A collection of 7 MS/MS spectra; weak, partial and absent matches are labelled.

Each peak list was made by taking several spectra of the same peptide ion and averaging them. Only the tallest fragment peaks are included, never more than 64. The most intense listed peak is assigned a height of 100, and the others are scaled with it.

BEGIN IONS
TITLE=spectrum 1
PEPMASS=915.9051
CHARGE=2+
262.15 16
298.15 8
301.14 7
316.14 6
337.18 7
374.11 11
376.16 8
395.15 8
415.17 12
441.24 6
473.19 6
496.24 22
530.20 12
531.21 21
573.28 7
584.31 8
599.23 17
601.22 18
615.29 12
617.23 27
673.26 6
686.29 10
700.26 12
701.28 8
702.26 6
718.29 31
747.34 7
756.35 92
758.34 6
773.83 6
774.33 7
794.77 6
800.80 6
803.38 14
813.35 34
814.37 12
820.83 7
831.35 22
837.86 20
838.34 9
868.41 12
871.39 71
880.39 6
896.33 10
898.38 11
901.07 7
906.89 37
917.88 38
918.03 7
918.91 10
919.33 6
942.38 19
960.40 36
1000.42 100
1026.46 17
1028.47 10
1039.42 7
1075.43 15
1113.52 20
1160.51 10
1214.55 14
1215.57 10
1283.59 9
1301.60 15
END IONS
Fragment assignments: 262.15: y2; 496.24: y4; 756.35: y6; 871.39: y7; 1000.42: y8; 1113.52: y9; 1214.55: y10; 1301.60: y11; 837.86: y14++; 415.17: b4; 530.20: b5; 617.23: b6; 718.29: b7; 831.35: b8; 960.40: b9; 1075.43: b10; 1283.59: y11-H2O; 599.23: b6-H2O; 700.26: b7-H2O; 813.35: b8-H2O; 942.38: b9-H2O; 803.38: a8; 906.89: precursor-H2O++; 374.11: internal EED; 473.19: internal VEED; 1215.57: y10 isotope
Proposed peptide: GVEEDSTLEDPYFSSR
Conf.: 99%
PTMs: none
Monoisotopic mass: 1829.7956 Da
Bond coverage: 10 of 15

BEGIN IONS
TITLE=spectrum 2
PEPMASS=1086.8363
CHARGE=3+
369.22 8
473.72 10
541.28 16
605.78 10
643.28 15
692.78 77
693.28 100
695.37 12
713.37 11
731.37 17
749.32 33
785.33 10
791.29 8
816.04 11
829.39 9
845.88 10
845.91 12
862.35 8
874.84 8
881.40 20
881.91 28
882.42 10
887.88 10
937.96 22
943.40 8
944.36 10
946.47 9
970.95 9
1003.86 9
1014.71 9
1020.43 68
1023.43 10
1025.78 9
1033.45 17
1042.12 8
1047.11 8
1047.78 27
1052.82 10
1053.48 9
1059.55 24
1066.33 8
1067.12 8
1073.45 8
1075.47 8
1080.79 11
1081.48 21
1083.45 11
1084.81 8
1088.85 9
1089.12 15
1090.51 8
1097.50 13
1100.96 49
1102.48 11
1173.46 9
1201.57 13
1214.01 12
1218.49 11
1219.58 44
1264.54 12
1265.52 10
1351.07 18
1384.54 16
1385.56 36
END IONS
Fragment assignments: 369.22: y3; 643.28: y5; 943.40: y8; 1173.46: y10; 1384.54: y12; 692.78: y12++; 749.32: y13++; 1020.43: y18++; 1214.01: y21++; 1264.54: y22++; 731.37: b8; 946.47: b10; 1059.55: b11; 1219.58: b12; 541.28: b6-H2O; 713.37: b8-H2O; 1201.57: b12-H2O; 1080.79: precursor-H2O+++; 693.28: y12++ isotope
Proposed peptide: GTSVTITATNLC(cam)PPNYALPNDDGGWC(cam)NPPR
Conf.: 90%
PTMs: carbamidomethylation on C12 and carbamidomethylation on C26
Monoisotopic mass: 3257.4870 Da
Bond coverage: 11 of 29

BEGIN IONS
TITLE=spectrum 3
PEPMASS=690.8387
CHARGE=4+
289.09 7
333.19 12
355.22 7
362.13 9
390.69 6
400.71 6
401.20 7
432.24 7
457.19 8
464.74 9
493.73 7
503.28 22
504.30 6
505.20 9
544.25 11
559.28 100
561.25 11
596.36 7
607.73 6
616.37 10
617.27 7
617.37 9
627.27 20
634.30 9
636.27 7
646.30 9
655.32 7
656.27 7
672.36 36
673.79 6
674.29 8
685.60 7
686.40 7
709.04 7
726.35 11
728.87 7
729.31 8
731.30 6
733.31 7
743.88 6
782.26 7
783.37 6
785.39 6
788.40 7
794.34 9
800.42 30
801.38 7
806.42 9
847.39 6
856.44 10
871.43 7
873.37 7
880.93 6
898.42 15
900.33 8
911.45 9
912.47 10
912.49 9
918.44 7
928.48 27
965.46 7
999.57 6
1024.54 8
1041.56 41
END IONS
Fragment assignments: 333.19: y2; 559.28: y4; 672.36: y5; 800.42: y6; 400.71: y6++; 928.48: y7; 464.74: y7++; 1041.56: y8; 544.25: b5; 801.38: b8; 911.45: y7-NH3; 726.35: b7-H2O; 783.37: b8-H2O; 289.09: internal C(cam)Q; 355.22: internal IIQ; 912.47: y7-NH3 isotope
Proposed peptide: LAC(cam)QATVGNADSTGQ(deam)MIIQQLPEWK
Conf.: 60%
Not ruled out: LAC(cam)QATVGN(deam)ADSTGQMIIQQLPEWK (confidence 25%)
Localization is not certain.

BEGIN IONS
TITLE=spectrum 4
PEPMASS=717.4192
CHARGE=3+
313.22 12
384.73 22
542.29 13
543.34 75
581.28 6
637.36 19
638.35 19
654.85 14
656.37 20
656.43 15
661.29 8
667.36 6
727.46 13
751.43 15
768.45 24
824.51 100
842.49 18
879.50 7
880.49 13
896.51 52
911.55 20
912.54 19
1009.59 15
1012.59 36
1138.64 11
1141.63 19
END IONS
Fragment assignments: 543.34: y5; 656.43: y6; 727.46: y7; 824.51: y8; 911.55: y9; 1012.59: y10; 1141.63: y11; 542.29: b6; 768.45: b8; 896.51: b9; 1009.59: b10; 1138.64: b11; 637.36: b7-H2O; 638.35: b7-NH3; 751.43: b8-NH3; 912.54: y9 isotope
Proposed peptide: LGGLNSLLQIETSPAIPLVSK
Conf.: 99%
PTMs: none
Monoisotopic mass: 2149.2358 Da
Bond coverage: 10 of 20

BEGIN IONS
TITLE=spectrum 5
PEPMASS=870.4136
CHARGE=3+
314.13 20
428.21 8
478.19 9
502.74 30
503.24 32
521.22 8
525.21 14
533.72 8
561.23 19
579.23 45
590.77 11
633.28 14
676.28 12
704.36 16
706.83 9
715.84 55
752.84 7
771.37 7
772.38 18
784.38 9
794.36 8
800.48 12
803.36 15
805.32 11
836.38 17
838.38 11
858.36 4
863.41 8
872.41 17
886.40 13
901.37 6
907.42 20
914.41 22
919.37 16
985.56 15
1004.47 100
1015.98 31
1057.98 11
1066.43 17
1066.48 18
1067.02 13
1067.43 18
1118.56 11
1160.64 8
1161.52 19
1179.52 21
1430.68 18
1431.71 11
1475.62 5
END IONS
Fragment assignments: 836.38: y7; 907.42: y8; 1004.47: y9; 502.74: y9++; 1430.68: y13; 715.84: y13++; 772.38: y14++; 1015.98: y18++; 1066.48: y19++; 478.19: b5; 579.23: b6; 676.28: b7; 805.32: b8; 919.37: b9; 1066.43: b10; 1179.52: b11; 706.83: y13-H2O++; 1057.98: y19-NH3++; 561.23: b6-H2O; 901.37: b9-H2O; 1161.52: b11-H2O; 1475.62: b14-NH3; 314.13: internal PTD; 503.24: y9++ isotope; 1067.43: b10 isotope; 1431.71: y13 isotope
Proposed peptide: GTSTMTPENFLPTDIPATWAAMEK
Conf.: 90%
PTMs: none
Monoisotopic mass: 2608.2189 Da
Bond coverage: 10 of 23

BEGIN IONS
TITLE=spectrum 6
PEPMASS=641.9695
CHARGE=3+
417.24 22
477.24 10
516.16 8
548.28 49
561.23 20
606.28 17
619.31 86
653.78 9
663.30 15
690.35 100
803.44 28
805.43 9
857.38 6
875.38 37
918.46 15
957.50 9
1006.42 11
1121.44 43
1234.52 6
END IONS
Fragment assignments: 417.24: y3; 548.28: y4; 619.31: y5; 690.35: y6; 803.44: y7; 918.46: y8; 477.24: b4; 606.28: b5; 663.30: b6; 875.38: b8; 1006.42: b9; 1121.44: b10; 561.23: b10++; 1234.52: b11; 857.38: b8-H2O
Proposed peptide: KGQYEGPDMDLAAMLER
Conf.: 99%
PTMs: none
Monoisotopic mass: 1922.8866 Da
Bond coverage: 10 of 16

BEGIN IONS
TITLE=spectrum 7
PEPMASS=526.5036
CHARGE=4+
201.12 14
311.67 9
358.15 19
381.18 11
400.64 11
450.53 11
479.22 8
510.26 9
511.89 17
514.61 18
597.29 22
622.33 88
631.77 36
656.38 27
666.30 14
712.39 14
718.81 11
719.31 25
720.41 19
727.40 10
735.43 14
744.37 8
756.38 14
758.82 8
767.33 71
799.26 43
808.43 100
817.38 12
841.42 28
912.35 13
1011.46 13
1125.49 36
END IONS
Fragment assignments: 622.33: y5; 311.67: y5++; 735.43: y6; 1125.49: y9; 631.77: y10++; 450.53: y11+++; 718.81: y12++; 767.33: y13++; 511.89: y13+++; 358.15: b3; 841.42: b8; 666.30: y11-H2O++; 758.82: y13-NH3++
Proposed peptide: LEDIVPSSHN(deam)C(cam)DIPHVNR
Conf.: 90%
PTMs: deamidation on N10 and carbamidomethylation on C11
Monoisotopic mass: 2101.9851 Da
Bond coverage: 8 of 17

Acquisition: The sample was obtained from Zea mays. The fragmentation method was CID.